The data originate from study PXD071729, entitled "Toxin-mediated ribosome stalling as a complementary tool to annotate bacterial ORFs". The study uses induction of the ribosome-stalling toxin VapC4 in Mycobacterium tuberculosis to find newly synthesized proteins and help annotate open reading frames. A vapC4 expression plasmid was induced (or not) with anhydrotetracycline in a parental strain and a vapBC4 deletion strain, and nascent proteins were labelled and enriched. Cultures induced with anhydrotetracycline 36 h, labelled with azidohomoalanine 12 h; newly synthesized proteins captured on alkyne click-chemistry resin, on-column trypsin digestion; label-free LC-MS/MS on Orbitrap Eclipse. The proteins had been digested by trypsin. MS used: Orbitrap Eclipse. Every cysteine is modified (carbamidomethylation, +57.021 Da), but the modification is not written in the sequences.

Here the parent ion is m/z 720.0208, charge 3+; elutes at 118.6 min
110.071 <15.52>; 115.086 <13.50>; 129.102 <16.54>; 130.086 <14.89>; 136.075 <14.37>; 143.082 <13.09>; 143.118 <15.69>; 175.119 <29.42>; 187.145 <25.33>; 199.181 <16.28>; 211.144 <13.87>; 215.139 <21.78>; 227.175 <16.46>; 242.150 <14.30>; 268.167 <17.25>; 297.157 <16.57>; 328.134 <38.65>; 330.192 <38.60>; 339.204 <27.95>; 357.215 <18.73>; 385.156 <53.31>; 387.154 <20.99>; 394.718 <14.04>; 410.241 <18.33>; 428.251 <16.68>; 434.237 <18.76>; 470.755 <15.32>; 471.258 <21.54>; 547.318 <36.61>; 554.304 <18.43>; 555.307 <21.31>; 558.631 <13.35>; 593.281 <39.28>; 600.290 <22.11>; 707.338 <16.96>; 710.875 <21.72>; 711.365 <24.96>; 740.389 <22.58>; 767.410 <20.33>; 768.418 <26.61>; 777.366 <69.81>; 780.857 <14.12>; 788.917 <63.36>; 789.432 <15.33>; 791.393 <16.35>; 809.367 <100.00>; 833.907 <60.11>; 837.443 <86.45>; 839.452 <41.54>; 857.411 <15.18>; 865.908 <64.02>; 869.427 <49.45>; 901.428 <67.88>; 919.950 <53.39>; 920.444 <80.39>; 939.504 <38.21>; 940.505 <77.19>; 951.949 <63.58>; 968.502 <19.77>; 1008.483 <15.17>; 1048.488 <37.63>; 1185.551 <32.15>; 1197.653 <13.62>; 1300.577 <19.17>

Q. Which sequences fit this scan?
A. AALTALGM[+15.9949]LDHQEEDLTTGR
ID confidence: very strong, 99%
Could also be: none close

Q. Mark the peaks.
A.
m/z 110.071: immonium H
m/z 115.086: a2
m/z 143.082: b2
m/z 175.119: y1
m/z 242.150: int ALG
m/z 339.204: b4-H2O
m/z 357.215: b4
m/z 387.154: int QEE
m/z 410.241: b5-H2O
m/z 428.251: b5
m/z 434.237: y4
m/z 547.318: y5
m/z 593.281: y10(2+)
m/z 707.338: y12(2+)
m/z 777.366: y14-CH4SO(2+)
m/z 780.857: y13(2+)
m/z 791.393: y7
m/z 809.367: y14(2+)
m/z 833.907: y15-CH4SO(2+)
m/z 865.908: y15(2+)
m/z 869.427: y16-CH4SO(2+)
m/z 901.428: y16(2+)
m/z 919.950: y17-CH4SO(2+)
m/z 920.444: y8
m/z 951.949: y17(2+)
m/z 1008.483: y18(2+)
m/z 1048.488: y9
m/z 1185.551: y10
m/z 1300.577: y11

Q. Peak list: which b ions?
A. b2, b4 and b5.

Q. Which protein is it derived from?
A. N-acetylmuramoyl-L-alanine amidase CwlM (cwlM, L7N653), residues 26 to 45.